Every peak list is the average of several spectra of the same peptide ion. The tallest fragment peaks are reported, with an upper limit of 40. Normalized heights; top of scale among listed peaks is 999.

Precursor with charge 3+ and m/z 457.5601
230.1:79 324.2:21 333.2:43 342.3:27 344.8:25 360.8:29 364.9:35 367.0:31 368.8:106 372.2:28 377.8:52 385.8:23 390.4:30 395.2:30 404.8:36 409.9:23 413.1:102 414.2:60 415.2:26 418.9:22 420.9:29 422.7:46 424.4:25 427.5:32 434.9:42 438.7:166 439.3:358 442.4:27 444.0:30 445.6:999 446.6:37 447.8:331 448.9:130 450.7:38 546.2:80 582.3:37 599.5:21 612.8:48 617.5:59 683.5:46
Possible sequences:
* HQQTSTAASSPQK (very strong)
Mods: none
Calculated mass: 1369.6586 Da
Backbone bonds with an ion: 5 of 12
From protein: rDNA transcriptional regulator pol5 (pol5, O60094)
Location: 936-948
Organism: Schizosaccharomyces pombe
Order taken from the database: H1-T4, P11-K13
Peak assignments: 372.2 y3; 344.8 y7++; 438.7 y9++; 582.3 b5; 683.5 b6; 413.1 b8++; 368.8 b7-H2O++; 447.8 b9-H2O++

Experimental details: This one is from Schizosaccharomyces pombe. Ions fragmented via CID. MS2 resolution: low (0.5 m/z tolerance).